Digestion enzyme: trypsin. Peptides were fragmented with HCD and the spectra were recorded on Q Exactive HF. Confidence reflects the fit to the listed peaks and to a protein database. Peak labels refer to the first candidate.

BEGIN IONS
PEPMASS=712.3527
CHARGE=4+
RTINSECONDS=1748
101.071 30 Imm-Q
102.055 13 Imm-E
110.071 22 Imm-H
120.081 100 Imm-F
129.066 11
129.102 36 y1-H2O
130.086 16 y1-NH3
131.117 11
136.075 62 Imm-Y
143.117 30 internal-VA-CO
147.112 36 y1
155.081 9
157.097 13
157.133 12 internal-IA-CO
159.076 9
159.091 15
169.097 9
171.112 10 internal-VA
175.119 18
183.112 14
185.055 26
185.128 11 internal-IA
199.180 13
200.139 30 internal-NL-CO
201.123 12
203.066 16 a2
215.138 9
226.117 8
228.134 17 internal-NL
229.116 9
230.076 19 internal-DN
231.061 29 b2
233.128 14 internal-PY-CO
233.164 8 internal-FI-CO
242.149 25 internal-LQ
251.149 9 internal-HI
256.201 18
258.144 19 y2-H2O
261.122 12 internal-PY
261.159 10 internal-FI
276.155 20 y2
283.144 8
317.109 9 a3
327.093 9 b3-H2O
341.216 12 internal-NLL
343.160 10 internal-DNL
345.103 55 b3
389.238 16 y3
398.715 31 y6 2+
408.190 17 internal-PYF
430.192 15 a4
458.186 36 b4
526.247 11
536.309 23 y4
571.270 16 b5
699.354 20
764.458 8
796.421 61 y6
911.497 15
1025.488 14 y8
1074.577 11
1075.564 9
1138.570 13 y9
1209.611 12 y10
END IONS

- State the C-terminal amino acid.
  That is lysine (K).

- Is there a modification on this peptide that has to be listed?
  Yep: oxidation on M9.

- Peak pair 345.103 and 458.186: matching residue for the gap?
  A residue mass of 113.084, that of leucine or isoleucine (L/I), matches the observed gap of 113.083.

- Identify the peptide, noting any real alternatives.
  - DDNLLQVAM(ox)ELEHIALNDPYFIEK | 0.99

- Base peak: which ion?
  m/z 120.081 corresponds to Imm-F, i.e. the immonium ion of phenylalanine.

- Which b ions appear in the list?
  b2, b3, b4 and b5.